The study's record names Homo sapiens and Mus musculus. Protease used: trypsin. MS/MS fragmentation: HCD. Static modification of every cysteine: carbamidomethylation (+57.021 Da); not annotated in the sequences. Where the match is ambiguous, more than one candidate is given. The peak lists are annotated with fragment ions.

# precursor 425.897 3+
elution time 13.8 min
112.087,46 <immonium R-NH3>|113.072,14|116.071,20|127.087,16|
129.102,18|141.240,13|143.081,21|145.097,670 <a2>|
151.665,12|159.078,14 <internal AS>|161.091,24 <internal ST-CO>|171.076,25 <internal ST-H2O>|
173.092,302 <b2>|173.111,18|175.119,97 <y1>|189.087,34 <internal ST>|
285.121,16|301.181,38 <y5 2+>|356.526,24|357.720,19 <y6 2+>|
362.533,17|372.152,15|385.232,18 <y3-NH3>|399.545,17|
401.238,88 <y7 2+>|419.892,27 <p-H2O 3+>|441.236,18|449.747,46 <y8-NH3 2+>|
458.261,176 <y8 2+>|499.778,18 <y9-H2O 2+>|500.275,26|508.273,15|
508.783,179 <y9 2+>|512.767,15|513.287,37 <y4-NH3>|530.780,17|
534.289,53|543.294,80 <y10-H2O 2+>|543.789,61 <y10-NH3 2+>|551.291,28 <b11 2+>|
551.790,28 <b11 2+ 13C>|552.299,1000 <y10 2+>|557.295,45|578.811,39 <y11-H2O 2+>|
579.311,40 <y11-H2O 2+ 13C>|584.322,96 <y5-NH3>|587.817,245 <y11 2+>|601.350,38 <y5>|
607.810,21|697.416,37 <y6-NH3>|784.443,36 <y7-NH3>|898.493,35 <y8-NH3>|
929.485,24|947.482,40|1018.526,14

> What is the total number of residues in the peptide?
It contains 12 residues.

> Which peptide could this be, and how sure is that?
TASTNSIAQARR
Confidence in the match: 99%

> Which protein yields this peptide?
Guanine nucleotide-binding protein G(I)/G(S)/G(O) subunit gamma-12 (Gng12, Q9DAS9, Mus musculus), residues 5 to 16.

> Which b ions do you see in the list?
b2 and b11.